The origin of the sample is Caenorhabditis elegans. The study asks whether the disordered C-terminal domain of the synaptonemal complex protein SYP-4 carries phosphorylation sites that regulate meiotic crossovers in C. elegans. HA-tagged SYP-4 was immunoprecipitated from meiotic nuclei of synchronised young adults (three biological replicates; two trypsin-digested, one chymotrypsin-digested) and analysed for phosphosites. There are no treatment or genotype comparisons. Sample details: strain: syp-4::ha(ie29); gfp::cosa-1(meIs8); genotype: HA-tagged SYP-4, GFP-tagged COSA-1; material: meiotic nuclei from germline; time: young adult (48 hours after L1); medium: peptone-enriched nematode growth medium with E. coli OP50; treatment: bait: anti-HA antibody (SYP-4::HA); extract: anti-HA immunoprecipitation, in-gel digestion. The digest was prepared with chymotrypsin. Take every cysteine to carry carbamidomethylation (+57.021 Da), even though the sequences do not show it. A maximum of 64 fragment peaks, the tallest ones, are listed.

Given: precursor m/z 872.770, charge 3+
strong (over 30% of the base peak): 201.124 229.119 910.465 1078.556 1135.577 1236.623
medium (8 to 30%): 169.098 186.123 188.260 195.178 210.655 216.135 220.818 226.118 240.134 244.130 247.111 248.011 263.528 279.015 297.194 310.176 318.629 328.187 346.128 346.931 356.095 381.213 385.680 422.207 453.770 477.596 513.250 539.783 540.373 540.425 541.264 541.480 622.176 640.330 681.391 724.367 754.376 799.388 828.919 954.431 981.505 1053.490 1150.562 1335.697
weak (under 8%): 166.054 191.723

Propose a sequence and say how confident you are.
  DLVDGKNGPEAANVTGPAGVNVSGSKY (high)

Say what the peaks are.
310.176: y2, 541.264: y5, 640.330: y6, 754.376: y7, 910.465: y9, 981.505: y10, 1078.556: y11, 539.783: y11++, 1135.577: y12, 1236.623: y13, 1335.697: y14, 229.119: b2, 328.187: b3, 799.388: b8, 513.250: b10++, 724.367: b7-H2O, 201.124: a2, 169.098: int PA, 186.123: int GK, 216.135: int SK, 226.118: int GPA, 244.130: int VSG